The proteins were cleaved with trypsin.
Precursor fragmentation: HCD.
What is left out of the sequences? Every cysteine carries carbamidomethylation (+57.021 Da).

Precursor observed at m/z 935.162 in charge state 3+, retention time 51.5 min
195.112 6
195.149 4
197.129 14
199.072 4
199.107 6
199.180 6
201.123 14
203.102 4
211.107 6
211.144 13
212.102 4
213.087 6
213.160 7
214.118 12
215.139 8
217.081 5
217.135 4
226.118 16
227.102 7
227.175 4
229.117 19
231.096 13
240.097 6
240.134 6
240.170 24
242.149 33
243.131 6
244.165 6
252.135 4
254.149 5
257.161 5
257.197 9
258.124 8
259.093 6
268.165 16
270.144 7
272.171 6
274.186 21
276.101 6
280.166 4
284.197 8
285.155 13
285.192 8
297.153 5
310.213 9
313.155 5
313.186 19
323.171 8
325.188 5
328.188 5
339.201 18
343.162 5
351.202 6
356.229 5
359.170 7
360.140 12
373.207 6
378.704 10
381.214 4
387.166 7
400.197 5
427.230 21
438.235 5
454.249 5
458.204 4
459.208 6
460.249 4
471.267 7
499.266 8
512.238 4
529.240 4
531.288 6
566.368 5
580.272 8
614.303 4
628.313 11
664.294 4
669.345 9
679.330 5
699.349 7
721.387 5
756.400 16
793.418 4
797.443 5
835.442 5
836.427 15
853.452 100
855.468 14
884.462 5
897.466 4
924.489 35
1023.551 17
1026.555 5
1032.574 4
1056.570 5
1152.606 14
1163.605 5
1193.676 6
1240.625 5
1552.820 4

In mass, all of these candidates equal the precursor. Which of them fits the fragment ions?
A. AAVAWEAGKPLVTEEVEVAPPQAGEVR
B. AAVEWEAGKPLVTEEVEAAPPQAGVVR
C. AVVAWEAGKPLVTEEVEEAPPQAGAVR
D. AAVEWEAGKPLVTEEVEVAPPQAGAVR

Best fit: A

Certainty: near certain, 99%
Peak identities:
  242.149 b(3)
  257.161 y(2)-NH3
  268.165 int. VAP
  274.186 y(2)
  285.192 a(4)
  297.153 int. PQA
  310.213 int. PLV
  313.186 b(4)
  323.171 int. PPQ
  328.188 int. VEV
  360.140 int. TEE
  378.704 y(7)²⁺
  387.166 int. AWE
  427.230 y(8)²⁺
  458.204 int. AWEA
  459.208 int. VTEE
  460.249 y(4)
  499.266 b(5)
  531.288 y(5)
  580.272 int. PPQAGE
  628.313 b(6)
  669.345 int. PLVTEE
  699.349 b(7)
  756.400 y(7)
  835.442 y(8)-H2O
  836.427 y(8)-NH3
  853.452 y(8)
  884.462 b(9)
  924.489 y(9)
  1023.551 y(10)
  1152.606 y(11)
  1163.605 b(23)-H2O²⁺
  1193.676 b(12)
  1552.820 b(15)